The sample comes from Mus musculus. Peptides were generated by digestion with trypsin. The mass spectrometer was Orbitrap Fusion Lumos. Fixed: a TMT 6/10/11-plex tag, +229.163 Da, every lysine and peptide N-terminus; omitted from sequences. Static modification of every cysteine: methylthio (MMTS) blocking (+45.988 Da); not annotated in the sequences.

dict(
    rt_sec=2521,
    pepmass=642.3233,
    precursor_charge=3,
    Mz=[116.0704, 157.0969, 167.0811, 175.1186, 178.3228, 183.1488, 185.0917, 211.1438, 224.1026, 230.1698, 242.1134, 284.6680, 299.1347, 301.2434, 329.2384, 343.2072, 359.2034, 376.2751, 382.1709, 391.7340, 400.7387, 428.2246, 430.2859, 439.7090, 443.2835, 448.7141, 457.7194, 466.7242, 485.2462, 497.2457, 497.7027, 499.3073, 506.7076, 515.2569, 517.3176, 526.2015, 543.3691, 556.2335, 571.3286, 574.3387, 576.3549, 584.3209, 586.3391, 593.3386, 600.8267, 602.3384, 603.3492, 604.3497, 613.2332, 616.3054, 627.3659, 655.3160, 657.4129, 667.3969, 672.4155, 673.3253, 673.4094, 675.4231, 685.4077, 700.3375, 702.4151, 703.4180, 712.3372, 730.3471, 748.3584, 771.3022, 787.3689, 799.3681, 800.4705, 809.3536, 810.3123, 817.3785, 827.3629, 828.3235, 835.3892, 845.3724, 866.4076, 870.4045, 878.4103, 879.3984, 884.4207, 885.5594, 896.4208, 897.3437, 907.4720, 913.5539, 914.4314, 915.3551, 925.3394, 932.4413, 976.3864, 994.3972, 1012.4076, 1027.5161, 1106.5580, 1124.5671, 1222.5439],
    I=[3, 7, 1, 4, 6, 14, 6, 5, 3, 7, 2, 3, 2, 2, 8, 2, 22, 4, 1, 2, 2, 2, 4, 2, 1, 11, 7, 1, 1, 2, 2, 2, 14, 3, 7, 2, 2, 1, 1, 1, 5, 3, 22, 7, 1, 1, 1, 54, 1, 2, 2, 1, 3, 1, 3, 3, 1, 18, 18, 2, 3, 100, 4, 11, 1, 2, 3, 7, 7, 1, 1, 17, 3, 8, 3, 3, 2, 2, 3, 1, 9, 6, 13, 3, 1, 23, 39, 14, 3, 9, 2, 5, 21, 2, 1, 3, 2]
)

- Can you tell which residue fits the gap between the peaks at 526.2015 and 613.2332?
  Observed difference: 87.0317. Matching residue: serine (S). Residue mass: 87.0320.

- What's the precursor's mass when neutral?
  It is 1923.948 Da, since (m/z − 1.00728) × 3 gives that value.

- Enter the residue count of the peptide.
  17 amino acid residues.

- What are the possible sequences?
  VTSSVPLPSGGTSS(+79.97)PSR, 95%

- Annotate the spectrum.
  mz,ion
703.4180,b5
604.3497,b4
914.4314,y10-H3PO4
913.5539,b7
586.3391,b4-H2O
359.2034,y3
1012.4076,y10
675.4231,a5
685.4077,b5-H2O
817.3785,y9-H3PO4
506.7076,y10 2+
915.3551,y9
183.1488,internal PL-CO
730.3471,y8-H3PO4
828.3235,y8
329.2384,b1
800.4705,b6
230.1698,intact tag
517.3176,b3
457.7194,y10-H3PO4 2+
157.0969,internal PS-CO
885.5594,a7
185.0917,internal PS
994.3972,y10-H2O
576.3549,a4
211.1438,internal PL
175.1186,y1
430.2859,b2
673.3253,y7-H3PO4
1124.5671,y12-H3PO4
897.3437,y9-H2O
515.2569,y5-H3PO4
224.1026,internal PSG-H2O
497.7027,y10-H2O 2+
771.3022,y7
499.3073,b3-H2O
1222.5439,y12
1027.5161,y11-H3PO4
301.2434,a1
242.1134,internal PSG
526.2015,y4
299.1347,internal PSGG
616.3054,y6-H3PO4
428.2246,y4-H3PO4
613.2332,y5
167.0811,internal PS-H2O
810.3123,y8-H2O

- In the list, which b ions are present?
  b1, b2, b3, b4, b5, b6 and b7.

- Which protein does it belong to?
  Sorting nexin-17 (Snx17, Q8BVL3), residues 323 to 339.